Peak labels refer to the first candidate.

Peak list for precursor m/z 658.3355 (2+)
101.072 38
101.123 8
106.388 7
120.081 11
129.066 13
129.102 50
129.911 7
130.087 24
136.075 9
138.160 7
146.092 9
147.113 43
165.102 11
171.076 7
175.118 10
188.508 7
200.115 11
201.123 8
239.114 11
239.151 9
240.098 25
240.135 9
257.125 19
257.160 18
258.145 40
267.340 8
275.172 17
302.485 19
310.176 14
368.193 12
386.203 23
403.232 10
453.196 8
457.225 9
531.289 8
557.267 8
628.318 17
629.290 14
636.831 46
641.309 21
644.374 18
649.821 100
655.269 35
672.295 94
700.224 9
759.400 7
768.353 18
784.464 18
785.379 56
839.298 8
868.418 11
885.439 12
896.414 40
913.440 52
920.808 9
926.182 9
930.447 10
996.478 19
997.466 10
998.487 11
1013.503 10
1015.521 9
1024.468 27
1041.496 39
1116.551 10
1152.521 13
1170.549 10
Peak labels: 147.113 (y1 +K), 275.172 (y2 +Q), 403.232 (y3 +Q), 531.289 (y4 +Q), 644.374 (y5 +I), 759.400 (y6 +D), 1116.551 (y9 +VEE), 200.115 (b1 +[+43.0058]-R), 557.267 (b4 +VEE), 672.295 (b5 +D), 785.379 (b6 +I), 913.440 (b7 +Q), 457.225 (b7++), 1041.496 (b8 +Q), 129.102 (y1-H2O), 130.087 (y1-NH3), 257.160 (y2-H2O), 258.145 (y2-NH3), 386.203 (y3-NH3), 655.269 (b5-NH3), 768.353 (b6-NH3), 896.414 (b7-NH3), 1024.468 (b8-NH3), 1152.521 (b9-NH3), 885.439 (a7), 1013.503 (a8), 649.821 (p-NH3++), 257.125 (internal QQ), 101.072 (imm Q)
Proposed peptide: [+43.0058]-RVEEDIQQQK (0.85)
Modified residues: carbamylation on the N-terminus
Molecular formula: C53H90N18O21
Monoisotopic mass: 1314.6528 Da
Precursor error: +2.8 ppm
Share of listed intensity explained: 65%
Cleavages seen: 7 of 9
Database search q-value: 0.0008
Order taken from the database: V2-E4

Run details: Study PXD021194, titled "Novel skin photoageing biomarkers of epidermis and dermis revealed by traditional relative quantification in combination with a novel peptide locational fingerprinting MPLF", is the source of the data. Sample from Homo sapiens. The peptides come from proteins digested with trypsin. Instrument: Q Exactive; fragmentation: HCD.